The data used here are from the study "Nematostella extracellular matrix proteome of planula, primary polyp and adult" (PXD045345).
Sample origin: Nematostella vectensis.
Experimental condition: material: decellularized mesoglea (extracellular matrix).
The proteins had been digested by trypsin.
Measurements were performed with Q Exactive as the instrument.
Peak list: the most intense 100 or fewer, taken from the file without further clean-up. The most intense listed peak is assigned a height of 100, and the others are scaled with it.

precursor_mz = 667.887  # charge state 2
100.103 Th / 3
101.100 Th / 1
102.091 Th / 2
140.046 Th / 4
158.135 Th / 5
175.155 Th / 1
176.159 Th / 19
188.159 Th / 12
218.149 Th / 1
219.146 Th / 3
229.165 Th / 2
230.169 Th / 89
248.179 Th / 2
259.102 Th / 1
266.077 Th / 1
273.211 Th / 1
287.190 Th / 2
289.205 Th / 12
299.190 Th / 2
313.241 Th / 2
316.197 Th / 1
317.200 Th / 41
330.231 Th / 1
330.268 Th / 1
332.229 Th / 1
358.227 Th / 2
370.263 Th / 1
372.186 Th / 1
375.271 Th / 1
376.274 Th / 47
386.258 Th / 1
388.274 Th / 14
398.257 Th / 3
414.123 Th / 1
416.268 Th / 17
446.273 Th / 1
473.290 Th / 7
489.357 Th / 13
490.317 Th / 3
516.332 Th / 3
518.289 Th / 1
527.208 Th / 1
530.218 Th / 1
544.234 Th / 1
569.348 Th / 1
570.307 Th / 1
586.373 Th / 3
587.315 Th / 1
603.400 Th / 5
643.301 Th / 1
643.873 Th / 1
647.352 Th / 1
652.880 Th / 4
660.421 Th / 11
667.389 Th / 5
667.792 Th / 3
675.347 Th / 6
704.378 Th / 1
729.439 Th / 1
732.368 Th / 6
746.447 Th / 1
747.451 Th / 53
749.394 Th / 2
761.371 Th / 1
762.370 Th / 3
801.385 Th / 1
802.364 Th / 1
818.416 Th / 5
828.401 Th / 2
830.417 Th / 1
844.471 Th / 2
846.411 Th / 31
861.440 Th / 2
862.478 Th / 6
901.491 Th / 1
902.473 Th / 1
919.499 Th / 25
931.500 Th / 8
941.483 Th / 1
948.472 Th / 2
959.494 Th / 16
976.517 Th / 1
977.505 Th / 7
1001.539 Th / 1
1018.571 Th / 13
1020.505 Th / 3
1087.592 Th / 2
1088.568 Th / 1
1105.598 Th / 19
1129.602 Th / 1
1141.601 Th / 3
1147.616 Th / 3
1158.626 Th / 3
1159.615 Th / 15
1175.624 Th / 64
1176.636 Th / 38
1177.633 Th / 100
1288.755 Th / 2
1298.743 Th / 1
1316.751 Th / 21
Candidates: {"(+229.16)-SVGDSGNIK(+229.16)": "very high, 99%"}
Elemental formula: C51[13C]8H101N13[15N]2O19 | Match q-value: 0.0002 | Observed mass: 1333.759 Da
Peak labels: 376.274 [y1] | 489.357 [y2] | 603.400 [y3] | 660.421 [y4] | 747.451 [y5] | 862.478 [y6] | 919.499 [y7] | 1018.571 [y8] | 317.200 [b1] | 416.268 [b2] | 473.290 [b3] | 675.347 [b5] | 732.368 [b6] | 846.411 [b7] | 959.494 [b8] | 586.373 [y3-17] | 729.439 [y5-18] | 844.471 [y6-18] | 901.491 [y7-18] | 902.473 [y7-17] | 1001.539 [y8-17] | 398.257 [b2-18] | 570.307 [b4-18] | 828.401 [b7-18] | 941.483 [b8-18] | 289.205 [a1] | 388.274 [a2] | 647.352 [a5] | 704.378 [a6] | 818.416 [a7] | 931.500 [a8] | 259.102 [int. SGN] | 372.186 [int. SGNI] | 230.169 [intact tag]